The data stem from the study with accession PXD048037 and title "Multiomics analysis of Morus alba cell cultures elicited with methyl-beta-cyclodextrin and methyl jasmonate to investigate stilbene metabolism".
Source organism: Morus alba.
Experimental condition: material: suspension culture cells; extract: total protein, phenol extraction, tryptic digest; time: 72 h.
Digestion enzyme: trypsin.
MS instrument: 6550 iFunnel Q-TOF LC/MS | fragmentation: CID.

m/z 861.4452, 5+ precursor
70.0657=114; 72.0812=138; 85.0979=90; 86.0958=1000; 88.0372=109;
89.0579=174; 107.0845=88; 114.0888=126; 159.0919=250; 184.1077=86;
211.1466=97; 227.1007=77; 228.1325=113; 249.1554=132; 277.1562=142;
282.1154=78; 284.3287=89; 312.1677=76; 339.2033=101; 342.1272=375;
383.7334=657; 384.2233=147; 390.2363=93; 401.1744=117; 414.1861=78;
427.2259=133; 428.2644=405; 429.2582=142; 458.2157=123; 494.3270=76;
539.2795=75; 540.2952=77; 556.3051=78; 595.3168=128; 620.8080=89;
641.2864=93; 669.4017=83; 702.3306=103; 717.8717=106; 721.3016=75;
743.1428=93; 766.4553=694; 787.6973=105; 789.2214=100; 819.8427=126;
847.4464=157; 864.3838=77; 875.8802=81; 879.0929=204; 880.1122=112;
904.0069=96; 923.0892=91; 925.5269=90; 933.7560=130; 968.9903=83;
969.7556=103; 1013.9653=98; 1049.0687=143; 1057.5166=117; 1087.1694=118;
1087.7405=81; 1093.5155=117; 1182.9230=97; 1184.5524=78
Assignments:
y4: 428.26
y6 +LQ: 669.40
y7 +P: 766.46
y7++: 383.73
b2 +LY: 277.16
b3 +I: 390.24
b7: 847.45
b17++: 1013.97
b20++ +ILD: 1184.55
a2: 249.16
internal PE: 227.10
internal PLQ: 339.20
internal PED: 342.13
P immonium: 70.07
V immonium: 72.08
L/I immonium: 86.10
W immonium: 159.09
Candidate sequences:
#1 LYIQTLDPADEDKFDFDILDTTTIWPEDLIPLQPVGR, 0.60